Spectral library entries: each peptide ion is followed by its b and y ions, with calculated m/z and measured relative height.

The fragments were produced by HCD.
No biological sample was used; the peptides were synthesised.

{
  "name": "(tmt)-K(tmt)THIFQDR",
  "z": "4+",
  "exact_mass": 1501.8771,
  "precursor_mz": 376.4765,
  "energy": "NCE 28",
  "peaks": {"175.119": [28, "y1"], "275.850": [4, "b3^3"], "283.140": [2, "y4^2"], "290.146": [6, "y2"], "294.218": [5, "b1^2"], "344.742": [23, "b2^2"], "413.271": [100, "b3^2"], "418.204": [26, "y3"], "469.813": [9, "b4^2"], "543.347": [2, "b5^2"], "565.273": [54, "y4"], "587.428": [2, "b1"], "678.357": [6, "y5"], "688.476": [2, "b2"]}
}

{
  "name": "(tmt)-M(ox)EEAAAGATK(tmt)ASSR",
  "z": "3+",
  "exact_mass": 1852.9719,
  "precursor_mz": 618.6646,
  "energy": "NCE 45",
  "peaks": {"175.119": [100, "y1"], "262.151": [15, "y2"], "349.183": [16, "y3"], "389.243": [25, "y5^2"], "420.220": [23, "y4"], "475.285": [12, "y7^2"], "503.796": [16, "y8^2"], "539.314": [16, "y9^2"], "574.833": [21, "y10^2"], "610.351": [34, "y11^2"], "674.873": [39, "y12^2"], "706.328": [15, "b4"], "739.394": [41, "y13^2"], "878.526": [14, "y6"], "949.563": [17, "y7"], "1006.584": [52, "y8"], "1077.621": [51, "y9"], "1148.658": [36, "y10"], "1219.696": [27, "y11"]}
}

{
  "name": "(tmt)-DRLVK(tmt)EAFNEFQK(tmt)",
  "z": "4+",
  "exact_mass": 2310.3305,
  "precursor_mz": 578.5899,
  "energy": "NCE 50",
  "peaks": {"251.153": [15, "b2^2"], "345.197": [34, "b1"], "357.574": [5, "b5^3"], "376.276": [100, "y1"], "400.589": [28, "b6^3"], "424.268": [6, "b7^3"], "473.290": [4, "b8^3"], "501.298": [8, "b2"], "504.334": [47, "y2"], "511.305": [12, "b9^3"], "535.858": [5, "b5^2"], "600.379": [23, "b6^2"], "614.382": [6, "b3"], "635.898": [11, "b7^2"], "651.403": [13, "y3"], "709.432": [5, "b8^2"], "713.451": [9, "b4"], "766.453": [10, "b9^2"], "780.445": [2, "y4"]}
}

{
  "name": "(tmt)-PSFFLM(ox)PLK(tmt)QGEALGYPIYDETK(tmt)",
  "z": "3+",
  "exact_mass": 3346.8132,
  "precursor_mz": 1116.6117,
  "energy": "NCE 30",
  "peaks": {"376.276": [25, "y1"], "477.323": [25, "y2"], "561.323": [17, "b3"], "606.366": [42, "y3"], "708.392": [17, "b4"], "721.393": [8, "y4"], "768.457": [17, "b9^2"], "821.476": [17, "b5"], "832.486": [17, "b10^2"], "884.456": [25, "y5"], "925.518": [17, "b12^2"], "961.036": [25, "b13^2"], "968.511": [17, "b6"], "1017.579": [17, "b14^2"], "1046.089": [17, "b15^2"], "1085.593": [33, "y15^2"], "1094.593": [100, "y7"], "1127.621": [42, "b16^2"], "1190.662": [25, "y17^2"], "1232.689": [17, "b18^2"], "1257.656": [8, "y8"], "1314.678": [42, "y9"], "1371.734": [8, "b20^2"], "1427.762": [17, "y10"], "1498.799": [8, "y11"]}
}

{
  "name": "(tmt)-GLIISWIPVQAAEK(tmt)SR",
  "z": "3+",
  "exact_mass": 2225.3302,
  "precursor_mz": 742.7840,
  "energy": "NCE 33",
  "peaks": {"175.119": [5, "y1"], "262.151": [2, "y2"], "287.192": [4, "b1"], "310.208": [8, "y3^2"], "374.729": [1, "y4^2"], "400.276": [12, "b2"], "410.248": [1, "y5^2"], "445.766": [3, "y6^2"], "509.796": [6, "y7^2"], "513.360": [18, "b3"], "607.856": [100, "y9^2"], "619.409": [2, "y3"], "626.444": [18, "b4"], "664.398": [11, "y10^2"], "713.476": [34, "b5"], "748.451": [3, "y4"], "757.438": [5, "y11^2"], "800.954": [11, "y12^2"], "819.489": [5, "y5"], "857.496": [11, "y13^2"], "890.526": [8, "y6"], "899.555": [24, "b6"], "914.038": [4, "y14^2"], "970.580": [1, "y15^2"], "1012.639": [19, "b7"], "1018.584": [6, "y7"], "1026.617": [3, "b15^2"], "1117.653": [3, "y8"], "1214.705": [34, "y9"], "1327.790": [2, "y10"]}
}

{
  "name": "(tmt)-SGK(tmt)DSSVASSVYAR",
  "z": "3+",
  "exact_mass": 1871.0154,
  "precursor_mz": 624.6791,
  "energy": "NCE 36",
  "peaks": {"175.119": [51, "y1"], "246.156": [4, "y2"], "317.202": [7, "b1"], "366.244": [4, "b3^2"], "374.224": [2, "b2"], "409.219": [5, "y3"], "423.758": [100, "b4^2"], "467.274": [10, "b5^2"], "508.288": [3, "y4"], "510.790": [26, "b6^2"], "560.324": [28, "b7^2"], "595.320": [7, "y5"], "595.843": [22, "b8^2"], "639.359": [17, "b9^2"], "682.352": [14, "y6"], "682.875": [46, "b10^2"], "732.409": [26, "b11^2"], "753.389": [19, "y7"], "778.418": [11, "y13^2"], "813.941": [13, "b12^2"], "849.459": [20, "b13^2"], "852.457": [7, "y8"], "939.489": [7, "y9"], "1026.521": [37, "y10"], "1141.548": [4, "y11"]}
}

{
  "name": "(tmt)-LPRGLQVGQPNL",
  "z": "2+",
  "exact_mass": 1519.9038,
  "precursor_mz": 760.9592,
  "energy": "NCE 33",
  "peaks": {"246.145": [22, "y2"], "343.198": [100, "y3"], "343.254": [34, "b1"], "447.790": [6, "b6^2"], "471.256": [1, "y4"], "497.324": [5, "b7^2"], "525.835": [10, "b8^2"], "589.864": [75, "b9^2"], "596.408": [3, "b3"], "638.390": [9, "b10^2"], "695.412": [29, "b11^2"], "766.514": [2, "b5"], "894.572": [5, "b6"], "993.641": [4, "b7"], "1050.662": [9, "b8"], "1178.721": [48, "b9"]}
}

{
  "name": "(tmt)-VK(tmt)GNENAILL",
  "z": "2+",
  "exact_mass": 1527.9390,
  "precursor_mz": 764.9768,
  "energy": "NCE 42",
  "peaks": {"245.186": [3, "y2"], "329.239": [3, "b1"], "493.805": [22, "b5^2"], "550.827": [100, "b6^2"], "586.345": [42, "b7^2"], "642.887": [5, "b8^2"], "686.497": [2, "b2"], "843.457": [1, "y8"], "857.561": [2, "b4"], "1100.646": [6, "b6"], "1171.684": [4, "b7"]}
}

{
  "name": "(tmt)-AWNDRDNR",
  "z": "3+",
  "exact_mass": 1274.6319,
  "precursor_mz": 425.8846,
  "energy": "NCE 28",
  "peaks": {"175.119": [28, "y1"], "280.649": [28, "y4^2"], "289.162": [85, "y2"], "301.207": [14, "b1"], "338.162": [1, "y5^2"], "404.189": [12, "y3"], "436.732": [8, "b5^2"], "487.287": [13, "b2"], "488.223": [4, "y7^2"], "494.246": [100, "b6^2"], "551.267": [15, "b7^2"], "601.330": [8, "b3"], "716.357": [21, "b4"]}
}

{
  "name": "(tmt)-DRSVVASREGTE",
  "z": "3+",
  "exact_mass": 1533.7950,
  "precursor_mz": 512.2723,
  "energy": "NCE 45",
  "peaks": {"148.060": [58, "y1"], "249.108": [22, "y2"], "251.153": [88, "b2^2"], "294.669": [37, "b3^2"], "306.130": [3, "y3"], "344.203": [20, "b4^2"], "345.197": [52, "b1"], "393.737": [27, "b5^2"], "429.256": [40, "b6^2"], "472.772": [28, "b7^2"], "501.298": [2, "b2"], "591.273": [6, "y5"], "595.810": [30, "y11^2"], "678.305": [38, "y6"], "687.399": [5, "b4"], "749.342": [100, "y7"], "786.467": [4, "b5"], "848.411": [49, "y8"], "857.504": [5, "b6"], "944.536": [6, "b7"], "947.479": [16, "y9"], "1034.511": [16, "y10"]}
}